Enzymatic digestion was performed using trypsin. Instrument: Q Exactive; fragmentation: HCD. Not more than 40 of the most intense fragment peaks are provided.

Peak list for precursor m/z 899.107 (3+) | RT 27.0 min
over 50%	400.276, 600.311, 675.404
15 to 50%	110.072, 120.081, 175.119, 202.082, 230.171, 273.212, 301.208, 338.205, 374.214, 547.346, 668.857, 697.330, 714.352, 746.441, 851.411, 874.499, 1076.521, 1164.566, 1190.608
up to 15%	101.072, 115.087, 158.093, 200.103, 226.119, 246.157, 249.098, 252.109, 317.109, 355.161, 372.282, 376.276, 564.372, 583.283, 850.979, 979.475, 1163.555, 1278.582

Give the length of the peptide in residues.
Peptide length = 22 residues.

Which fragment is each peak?
175.119: y1+, 246.157: y2+, 374.214: y3+, 600.311: y5+, 714.352: y6+, 851.411: y7+, 979.475: y8+, 1076.521: y9+, 1163.555: y10+, 1278.582: y11+, 301.208: b1+, 400.276: b2+, 547.346: b3+, 675.404: b4+, 746.441: b5+, 874.499: b6+, 1190.608: b9+, 158.093: y1-NH3+, 583.283: y5-NH3+, 697.330: y6-NH3+, 273.212: a1+, 372.282: a2+, 200.103: int. QA, 202.082: int. NS, 226.119: int. PQ, 252.109: int. HN, 317.109: int. NSD, 355.161: int. PEQ, 101.072: imm(Q), 110.072: imm(H), 120.081: imm(F), 230.171: intact tag, 1164.566: y10+ isotope

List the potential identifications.
(+229.16)-AVFQAQNSDVQDSPQHNPEQAR
Estimated confidence: firm